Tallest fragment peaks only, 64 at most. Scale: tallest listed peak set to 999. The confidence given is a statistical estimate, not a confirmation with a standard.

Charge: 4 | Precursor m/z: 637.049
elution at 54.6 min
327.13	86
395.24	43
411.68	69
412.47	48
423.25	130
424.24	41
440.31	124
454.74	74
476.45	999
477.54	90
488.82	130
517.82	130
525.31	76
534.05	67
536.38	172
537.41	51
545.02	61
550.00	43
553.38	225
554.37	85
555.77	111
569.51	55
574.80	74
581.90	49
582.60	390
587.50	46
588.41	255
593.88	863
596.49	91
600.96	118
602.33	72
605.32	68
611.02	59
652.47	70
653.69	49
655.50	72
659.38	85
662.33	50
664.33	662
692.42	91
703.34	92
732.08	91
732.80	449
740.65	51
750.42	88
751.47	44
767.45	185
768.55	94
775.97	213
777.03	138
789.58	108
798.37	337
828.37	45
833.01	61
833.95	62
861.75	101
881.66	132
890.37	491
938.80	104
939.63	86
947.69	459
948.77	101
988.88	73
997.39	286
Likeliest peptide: [Delta:H(2)C(2)]-KGDIIVDGGNSHYPDTTRRC[Carbamidomethyl]EE (confidence 75%)
Ions assigned: [(476.45, "y7 2+"), (582.60, "y9 2+"), (732.80, "y11 2+"), (488.82, "y11 3+"), (775.97, "y12 2+"), (517.82, "y12 3+"), (833.01, "y13 2+"), (555.77, "y13 3+"), (861.75, "y14 2+"), (890.37, "y15 2+"), (593.88, "y15 3+"), (947.69, "y16 2+"), (997.39, "y17 2+"), (327.13, "b3"), (440.31, "b4"), (553.38, "b5"), (652.47, "b6"), (767.45, "b7"), (798.37, "b15 2+"), (423.25, "b4-NH3"), (536.38, "b5-NH3"), (750.42, "b7-NH3"), (424.24, "b4-NH3 13C"), (537.41, "b5-NH3 13C"), (554.37, "b5 13C"), (751.47, "b7-NH3 13C"), (768.55, "b7 13C")]

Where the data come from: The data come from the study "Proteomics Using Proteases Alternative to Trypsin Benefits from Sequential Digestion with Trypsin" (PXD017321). Taxon: Schizosaccharomyces pombe OY26. Conditions of this sample: strain: oy26; material: whole cell lysate; extract: in-gel digest with GluC. The protease used was Glu-C. Acquired on LTQ Orbitrap Elite with CID. Low-resolution MS/MS; allow 0.5 m/z on fragment masses.